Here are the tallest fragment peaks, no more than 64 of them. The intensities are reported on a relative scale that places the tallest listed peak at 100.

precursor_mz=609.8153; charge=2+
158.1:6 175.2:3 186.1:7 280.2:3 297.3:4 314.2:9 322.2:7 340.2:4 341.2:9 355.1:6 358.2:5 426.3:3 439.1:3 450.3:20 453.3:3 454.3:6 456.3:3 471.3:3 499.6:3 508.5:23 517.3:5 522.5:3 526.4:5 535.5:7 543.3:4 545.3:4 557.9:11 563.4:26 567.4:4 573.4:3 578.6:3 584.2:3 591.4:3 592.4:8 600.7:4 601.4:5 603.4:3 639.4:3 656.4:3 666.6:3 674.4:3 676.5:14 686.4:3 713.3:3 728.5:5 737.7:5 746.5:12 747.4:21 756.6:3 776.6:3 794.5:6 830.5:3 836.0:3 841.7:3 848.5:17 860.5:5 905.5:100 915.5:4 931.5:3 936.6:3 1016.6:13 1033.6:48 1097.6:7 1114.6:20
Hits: {"NAQGD(+57.02)IIQFR": "strong, 90%"}
Modifications: carbamidomethylation on D5
Chemical formula: C52H83N17O17
Theoretical neutral mass: 1217.6153 Da
Precursor mass error: +0.6 ppm
Explained intensity: 58%
Backbone bonds with an ion: 8 of 9
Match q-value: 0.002
Measured neutral mass: 1217.616 Da
Residues whose order the peaks leave open: N1-A2
Labelled peaks: y1 = 175.2, b2 = 186.1, b3-NH3 = 297.3, b3 = 314.2, y2 = 322.2, y3 = 450.3, y7++ = 453.3, y8-H2O++ = 508.5, y8++ = 517.3, b5 = 543.3, y4-H2O = 545.3, y4 = 563.4, b6 = 656.4, y5 = 676.5, y6-H2O = 830.5, y6 = 848.5, y7 = 905.5, y8-NH3 or a9 = 1016.6, y8 = 1033.6

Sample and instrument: Proteolysis was carried out with trypsin. The instrument was Orbitrap Fusion Lumos. Fragment masses are of low resolution, good to about 0.5 m/z.